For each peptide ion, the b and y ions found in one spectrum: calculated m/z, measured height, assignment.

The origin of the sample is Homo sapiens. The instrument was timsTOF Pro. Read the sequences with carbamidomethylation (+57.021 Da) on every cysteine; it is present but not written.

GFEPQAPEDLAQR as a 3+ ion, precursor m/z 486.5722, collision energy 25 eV
peak 303.178 I=507 = y2
peak 334.140 I=714 = b3
peak 366.188 I=64 = y6++
peak 374.215 I=564 = y3
peak 414.714 I=999 = y7++
peak 487.299 I=592 = y4
peak 559.251 I=657 = b5
peak 562.788 I=642 = y10++
peak 602.326 I=71 = y5
peak 731.368 I=564 = y6
peak 828.421 I=357 = y7
peak 899.458 I=328 = y8

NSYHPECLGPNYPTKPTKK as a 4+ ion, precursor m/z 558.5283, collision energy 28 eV
peak 376.255 I=438 = y3
peak 400.255 I=929 = y7++
peak 444.669 I=935 = b7++
peak 473.308 I=134 = y4
peak 481.787 I=456 = y8++
peak 538.809 I=520 = y9++
peak 587.335 I=333 = y10++
peak 601.403 I=333 = y5
peak 615.846 I=999 = y11++
peak 672.388 I=456 = y12++
peak 702.451 I=251 = y6
peak 716.801 I=631 = b12++
peak 728.300 I=292 = b6
peak 799.504 I=368 = y7
peak 865.451 I=549 = y15++
peak 888.331 I=345 = b7
peak 962.567 I=374 = y8
peak 1076.610 I=345 = y9

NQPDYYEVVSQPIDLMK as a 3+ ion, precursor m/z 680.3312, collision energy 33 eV
peak 243.109 I=811 = b2
peak 506.264 I=893 = y4
peak 618.252 I=999 = b5
peak 619.348 I=623 = y5
peak 716.401 I=999 = y6
peak 844.460 I=741 = y7
peak 898.942 I=987 = y15++
peak 910.358 I=106 = b7
peak 931.492 I=458 = y8
peak 1009.426 I=835 = b8

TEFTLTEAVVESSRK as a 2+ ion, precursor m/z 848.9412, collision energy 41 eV
peak 231.098 I=852 = b2
peak 378.166 I=725 = b3
peak 390.246 I=789 = y3
peak 477.278 I=610 = y4
peak 479.214 I=999 = b4
peak 592.298 I=526 = b5
peak 606.321 I=484 = y5
peak 705.389 I=579 = y6
peak 804.457 I=883 = y7
peak 822.388 I=431 = b7
peak 875.495 I=810 = y8
peak 1004.537 I=736 = y9
peak 1105.585 I=599 = y10
peak 1218.669 I=368 = y11
peak 1319.717 I=494 = y12

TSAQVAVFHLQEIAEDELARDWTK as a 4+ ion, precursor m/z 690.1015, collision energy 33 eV
peak 388.183 I=414 = b4
peak 388.706 I=999 = y6++
peak 434.240 I=525 = y3
peak 509.769 I=565 = y8++
peak 667.323 I=737 = y11++
peak 852.415 I=686 = y14++
peak 889.489 I=525 = y7
peak 977.487 I=908 = y16++
peak 1133.559 I=363 = y9

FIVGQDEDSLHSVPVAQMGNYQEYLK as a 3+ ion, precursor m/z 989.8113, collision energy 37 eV
peak 545.308 I=354 = b5
peak 552.303 I=604 = y4
peak 664.810 I=999 = b12++
peak 672.816 I=298 = y11++
peak 680.361 I=733 = y5
peak 714.344 I=596 = b13++
peak 820.411 I=741 = y14++
peak 911.952 I=169 = b17++
peak 957.468 I=483 = y7
peak 977.472 I=959 = b18++
peak 1014.489 I=548 = y8
peak 1212.063 I=516 = y21++
peak 1273.588 I=226 = y10
peak 1276.092 I=548 = y22++
peak 1304.603 I=395 = y23++
peak 1427.680 I=161 = b13